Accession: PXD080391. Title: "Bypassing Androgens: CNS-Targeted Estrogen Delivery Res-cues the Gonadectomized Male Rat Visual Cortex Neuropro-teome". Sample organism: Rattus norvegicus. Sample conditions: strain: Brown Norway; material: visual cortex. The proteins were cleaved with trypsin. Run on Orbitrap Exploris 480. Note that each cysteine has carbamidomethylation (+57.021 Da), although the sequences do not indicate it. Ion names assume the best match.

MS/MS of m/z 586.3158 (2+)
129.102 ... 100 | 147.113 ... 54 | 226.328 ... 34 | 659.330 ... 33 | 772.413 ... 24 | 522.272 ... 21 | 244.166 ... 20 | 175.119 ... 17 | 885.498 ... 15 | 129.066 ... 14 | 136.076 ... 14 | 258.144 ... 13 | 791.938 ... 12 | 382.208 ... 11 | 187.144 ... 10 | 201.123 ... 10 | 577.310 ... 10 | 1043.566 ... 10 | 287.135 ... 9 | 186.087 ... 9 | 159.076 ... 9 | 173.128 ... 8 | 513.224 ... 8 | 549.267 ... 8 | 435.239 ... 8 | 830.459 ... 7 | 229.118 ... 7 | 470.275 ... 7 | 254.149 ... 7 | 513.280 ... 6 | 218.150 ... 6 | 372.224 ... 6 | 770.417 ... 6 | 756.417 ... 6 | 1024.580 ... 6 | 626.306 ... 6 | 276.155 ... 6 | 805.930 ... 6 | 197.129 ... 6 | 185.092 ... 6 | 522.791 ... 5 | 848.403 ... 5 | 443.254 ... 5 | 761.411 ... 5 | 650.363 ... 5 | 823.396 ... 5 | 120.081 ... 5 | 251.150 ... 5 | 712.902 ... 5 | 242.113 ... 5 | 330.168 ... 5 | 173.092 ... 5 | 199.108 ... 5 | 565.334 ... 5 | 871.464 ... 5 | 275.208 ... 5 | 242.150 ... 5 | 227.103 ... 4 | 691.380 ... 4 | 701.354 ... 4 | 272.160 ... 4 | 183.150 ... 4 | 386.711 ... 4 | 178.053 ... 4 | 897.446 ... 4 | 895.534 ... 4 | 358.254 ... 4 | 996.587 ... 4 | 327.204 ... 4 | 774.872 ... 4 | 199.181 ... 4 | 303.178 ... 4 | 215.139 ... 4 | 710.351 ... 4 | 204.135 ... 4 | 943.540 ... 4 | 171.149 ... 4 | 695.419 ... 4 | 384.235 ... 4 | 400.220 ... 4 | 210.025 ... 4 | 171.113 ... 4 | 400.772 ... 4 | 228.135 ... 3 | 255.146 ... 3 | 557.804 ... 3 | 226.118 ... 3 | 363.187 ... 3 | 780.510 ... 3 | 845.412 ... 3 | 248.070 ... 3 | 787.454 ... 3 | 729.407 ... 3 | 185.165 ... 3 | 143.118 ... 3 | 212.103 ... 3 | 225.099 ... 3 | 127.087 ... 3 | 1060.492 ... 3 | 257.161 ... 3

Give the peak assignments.
b_2 129.066; y_1-H2O 129.102; y_1 147.113; b_3 186.087; int(GTL-H2O) 254.149; int(GTL) 272.160; y_2 275.208; b_4 287.135; y_5²⁺ 330.168; a_5 372.224; b_5-H2O 382.208; y_6²⁺ 386.711; b_5 400.220; y_3 435.239; y_7²⁺ 443.254; int(HSCK) 513.224; y_9-H2O²⁺ 513.280; y_4 522.272; y_10²⁺ 557.804; precursor-H2O²⁺ 577.310; b_7 650.363; y_5 659.330; y_6 772.413; y_7 885.498; y_9 1043.566

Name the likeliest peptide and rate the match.
GAGTLLHSCKK
Chance of being right: 0.99

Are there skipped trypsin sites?
1 in total, after K10.